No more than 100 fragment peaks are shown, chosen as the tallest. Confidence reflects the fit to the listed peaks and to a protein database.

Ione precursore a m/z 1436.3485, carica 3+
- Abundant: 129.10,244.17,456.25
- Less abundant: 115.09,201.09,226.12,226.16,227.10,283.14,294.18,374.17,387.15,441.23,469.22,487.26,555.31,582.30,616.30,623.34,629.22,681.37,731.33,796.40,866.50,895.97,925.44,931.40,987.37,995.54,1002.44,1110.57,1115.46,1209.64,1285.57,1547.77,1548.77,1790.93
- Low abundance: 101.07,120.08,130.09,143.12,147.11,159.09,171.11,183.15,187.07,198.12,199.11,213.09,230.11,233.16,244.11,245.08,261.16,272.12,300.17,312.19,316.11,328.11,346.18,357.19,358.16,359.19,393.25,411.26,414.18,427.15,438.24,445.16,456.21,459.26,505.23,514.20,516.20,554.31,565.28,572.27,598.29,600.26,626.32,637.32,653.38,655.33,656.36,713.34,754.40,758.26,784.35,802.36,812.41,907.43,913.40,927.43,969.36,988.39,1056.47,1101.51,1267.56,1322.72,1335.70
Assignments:
101.07 imm Q
120.08 imm F
129.10 y1-H2O
130.09 y1-NH3
143.12 a2
147.11 y1
159.09 imm W
171.11 b2
187.07 internal-DA
198.12 internal-QP-CO
199.11 internal-PE-CO
201.09 internal-AE
213.09 internal-PD
226.12 internal-QP
226.16 y2-H2O
227.10 internal-PE
230.11 internal-TQ
233.16 internal-FI-CO
244.11 internal-GW
244.17 y2
245.08 internal-DE
261.16 internal-FI
272.12 internal-AEA
283.14 internal-PQG
294.18 internal-PLT-H2O
312.19 internal-PLT
316.11 internal-EDA
328.11 internal-PDD
357.19 internal-GWL
358.16 internal-IED
359.19 y3
374.17 internal-PEF
387.15 internal-DAEA
411.26 internal-PLTV
414.18 internal-MPQG
438.24 y4-H2O
445.16 internal-EDAE
456.21 internal-KPDD
456.25 y4
469.22 internal-PQGW
487.26 internal-PEFI
505.23 internal-FIED
514.20 internal-PDDW
555.31 y5
582.30 internal-PQGWL
616.30 internal-PEFIE
623.34 internal-PLTVPD
626.32 b6
629.22 internal-PDDWD
656.36 y6
681.37 internal-PQGWLV
731.33 internal-PEFIED
758.26 internal-PDDWDE
866.50 y8
895.97 y16^2
927.43 b8
995.54 y9
1056.47 b9
1110.57 y10
1209.64 y11
1267.56 b11-H2O
1285.57 b11
1322.72 y12
1790.93 y16
Top hit: AVKPDDWDETQPEFIEDAEAVMPQGWLVDEPLTVPDPK
Match confidence: 90%
Modifications: none | Chemical formula: C194H288N44O65S | Precursor error: -1.6 ppm | Bond coverage: 17 of 37 | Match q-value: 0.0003

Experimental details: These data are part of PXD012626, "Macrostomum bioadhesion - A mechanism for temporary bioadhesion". The sample analysed here came from Macrostomum lignano. Conditions of this sample: strain: DV1. Proteolysis was carried out with trypsin. How were the spectra acquired? On Q Exactive, using HCD.